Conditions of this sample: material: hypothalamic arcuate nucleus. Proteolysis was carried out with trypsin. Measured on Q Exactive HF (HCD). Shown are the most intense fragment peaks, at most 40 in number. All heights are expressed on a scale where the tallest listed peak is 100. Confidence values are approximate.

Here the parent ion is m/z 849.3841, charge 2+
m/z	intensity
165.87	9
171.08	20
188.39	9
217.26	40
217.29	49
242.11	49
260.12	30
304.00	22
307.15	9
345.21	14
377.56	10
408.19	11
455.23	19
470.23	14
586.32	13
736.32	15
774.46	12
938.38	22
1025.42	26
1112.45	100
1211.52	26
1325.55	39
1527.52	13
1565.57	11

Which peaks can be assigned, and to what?
y2 at 307.15 | y3 at 408.19 | y6 at 736.32 | y8 at 938.38 | y9 at 1025.42 | y10 at 1112.45 | y11 at 1211.52 | y12 at 1325.55 | b3 at 260.12 | b6 at 586.32 | b2-18 at 171.08 | b3-18 at 242.11 | b5-17 at 470.23

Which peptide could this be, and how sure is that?
TSAINVSSSDAQETC(+57.02)K
Probability correct: 0.99
Not ruled out: nothing close

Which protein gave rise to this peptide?
GPRIN family member 3 (GPRIN3, G3N2G3), residues 418 to 433.

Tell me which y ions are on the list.
y2, y3, y6, y8, y9, y10, y11 and y12.

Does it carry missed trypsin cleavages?
No missed cleavages.

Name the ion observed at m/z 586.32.
Identity of m/z 586.32: b6 - the first 6 residues (TSAINV), charge 1+.